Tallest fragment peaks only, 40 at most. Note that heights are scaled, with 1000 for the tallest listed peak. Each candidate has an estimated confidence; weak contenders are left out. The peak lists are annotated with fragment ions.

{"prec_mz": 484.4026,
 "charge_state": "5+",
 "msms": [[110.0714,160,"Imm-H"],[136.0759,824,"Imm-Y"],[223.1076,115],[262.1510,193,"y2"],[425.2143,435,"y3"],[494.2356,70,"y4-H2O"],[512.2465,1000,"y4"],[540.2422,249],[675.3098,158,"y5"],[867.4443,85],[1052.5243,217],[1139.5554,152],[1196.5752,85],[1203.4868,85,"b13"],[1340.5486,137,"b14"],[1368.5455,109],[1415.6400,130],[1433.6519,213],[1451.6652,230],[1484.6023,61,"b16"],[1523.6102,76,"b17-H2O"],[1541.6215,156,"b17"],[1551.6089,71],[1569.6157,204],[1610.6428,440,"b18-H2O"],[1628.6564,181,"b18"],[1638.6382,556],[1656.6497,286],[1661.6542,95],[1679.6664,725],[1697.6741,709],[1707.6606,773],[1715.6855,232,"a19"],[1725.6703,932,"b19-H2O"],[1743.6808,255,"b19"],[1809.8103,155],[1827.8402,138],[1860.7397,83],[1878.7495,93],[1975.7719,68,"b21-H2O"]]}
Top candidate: HGSGSGHSSSHGQHGSGSS(fo)YSYSR 0.15; or HGSGSGHSSSHGQHGSGS(fo)SYSYSR 0.10; or HGSGSGHSSSHGQHGS(fo)GSSYSYSR 0.05; or none of these 0.70
Too few site-determining ions to place the modification firmly.
Precursor neutral mass: 2416.977 Da

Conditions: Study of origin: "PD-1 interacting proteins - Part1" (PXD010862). This sample is of Mus musculus origin. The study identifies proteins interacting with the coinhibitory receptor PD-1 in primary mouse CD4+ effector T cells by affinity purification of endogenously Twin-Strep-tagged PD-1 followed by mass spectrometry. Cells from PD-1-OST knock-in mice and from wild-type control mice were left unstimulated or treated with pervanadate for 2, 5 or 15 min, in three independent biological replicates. Sample details: material: CD4+ effector T cells; extract: Strep-Tactin affinity purification of PD-1 complexes. Protease used: trypsin. MS/MS acquired on Orbitrap Fusion Lumos. Where isotope peaks gave a fragment's charge, it was converted to its singly charged m/z.